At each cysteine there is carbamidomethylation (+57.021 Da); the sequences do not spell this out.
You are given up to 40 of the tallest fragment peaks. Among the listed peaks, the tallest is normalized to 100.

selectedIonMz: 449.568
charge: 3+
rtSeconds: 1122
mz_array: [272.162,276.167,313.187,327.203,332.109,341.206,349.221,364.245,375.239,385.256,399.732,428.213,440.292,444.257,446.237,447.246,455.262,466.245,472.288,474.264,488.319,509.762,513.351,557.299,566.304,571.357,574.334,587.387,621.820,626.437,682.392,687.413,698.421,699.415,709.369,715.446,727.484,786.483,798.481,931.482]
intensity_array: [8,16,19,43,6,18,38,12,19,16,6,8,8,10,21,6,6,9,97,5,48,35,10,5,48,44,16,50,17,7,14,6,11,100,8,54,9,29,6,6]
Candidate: SQLSDELKAAER
Confidence: 99%
Alternative assignments: n/a
Mods: none
Bond coverage: 6 of 11
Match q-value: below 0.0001
Protein: Glyoxalase (MXAN_2224, Q1DA78)
Position in protein: 244-255
Species: Myxococcus xanthus
Measured neutral mass: 1345.682 Da
Residues the ladder does not order: S1-Q2, D5-E6, A9-R12
Peak labels:
y4 446.237
y5 +K 574.334
y6 +L 687.413
y8 +DE 931.482
y8++ 466.245
y9++ +S 509.762
y10++ +L 566.304
y5-NH3 557.299
y7-H2O++ 399.732
y11-NH3++ 621.820
Likely co-fragmented peptide: LAQVLVTR [z=2] - y2 276.167, b3 313.187, y4 488.319, y5 587.387, y6 715.446, y7 786.483

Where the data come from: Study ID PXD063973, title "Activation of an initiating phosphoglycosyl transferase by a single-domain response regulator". Organism: Myxococcus xanthus DK 1622. The sample: strain: DK1622 background; material: cells. Proteins were subjected to digestion with trypsin. Which instrument and fragmentation? Orbitrap Exploris 480 and HCD.